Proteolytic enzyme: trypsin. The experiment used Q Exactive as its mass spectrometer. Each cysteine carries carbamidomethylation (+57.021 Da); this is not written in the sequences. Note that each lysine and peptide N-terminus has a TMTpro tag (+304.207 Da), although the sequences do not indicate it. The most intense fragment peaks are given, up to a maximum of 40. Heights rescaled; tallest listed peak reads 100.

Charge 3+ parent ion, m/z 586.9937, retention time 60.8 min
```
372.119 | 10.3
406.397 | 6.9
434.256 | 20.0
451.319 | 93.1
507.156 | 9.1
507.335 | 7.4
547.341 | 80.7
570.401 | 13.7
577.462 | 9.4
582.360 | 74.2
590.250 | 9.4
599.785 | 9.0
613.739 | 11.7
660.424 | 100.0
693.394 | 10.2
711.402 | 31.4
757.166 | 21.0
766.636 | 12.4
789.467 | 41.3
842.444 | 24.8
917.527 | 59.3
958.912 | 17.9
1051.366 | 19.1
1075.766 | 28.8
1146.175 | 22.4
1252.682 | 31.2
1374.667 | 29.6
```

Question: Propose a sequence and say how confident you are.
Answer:
1. EIIEQMEMK, probability 99%

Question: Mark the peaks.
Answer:
434.256 → b1
451.319 → y1
547.341 → b2
582.360 → y2
660.424 → b3
693.394 → y3-H2O
711.402 → y3
789.467 → b4
842.444 → y4
917.527 → b5

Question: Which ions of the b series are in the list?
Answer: b1, b2, b3, b4 and b5.

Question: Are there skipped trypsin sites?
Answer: None present.

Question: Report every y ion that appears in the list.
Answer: y1, y2, y3 and y4.